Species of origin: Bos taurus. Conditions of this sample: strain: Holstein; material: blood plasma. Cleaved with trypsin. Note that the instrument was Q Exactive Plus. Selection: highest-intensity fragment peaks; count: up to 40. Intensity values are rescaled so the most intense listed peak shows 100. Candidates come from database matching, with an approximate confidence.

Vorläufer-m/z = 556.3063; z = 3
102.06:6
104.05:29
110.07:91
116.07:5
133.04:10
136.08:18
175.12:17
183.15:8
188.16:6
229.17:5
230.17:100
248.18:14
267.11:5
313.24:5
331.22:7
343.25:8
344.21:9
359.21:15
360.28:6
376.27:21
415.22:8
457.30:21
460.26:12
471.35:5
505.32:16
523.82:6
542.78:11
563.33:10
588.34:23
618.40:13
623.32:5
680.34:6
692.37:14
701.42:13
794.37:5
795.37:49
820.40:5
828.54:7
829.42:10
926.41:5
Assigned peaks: [(175.12, "y1 +R"), (563.33, "y4 +FLQ"), (692.37, "y5 +E"), (829.42, "y6 +H"), (415.22, "y6 2+"), (344.21, "b1 +[TMT6plex]-N"), (457.30, "b2 +L"), (588.34, "b3 +M"), (701.42, "b4 +L"), (102.06, "Imm-E"), (104.05, "Imm-M"), (110.07, "Imm-H"), (230.17, "intact tag")]
Interpretation: [TMT6plex]-NLMLHHEFLQR - 99%
Mods: a TMT 6/10/11-plex tag on the N-terminus; Molecular formula: C72[13C]4H120N21[15N]O18S; Precursor error: -0.3 ppm; Matched intensity: 56%; Bonds covered: 8 of 10; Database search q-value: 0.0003; Protein match: Complement component C8 beta chain (C8B, F1N102); Taxon: Bos taurus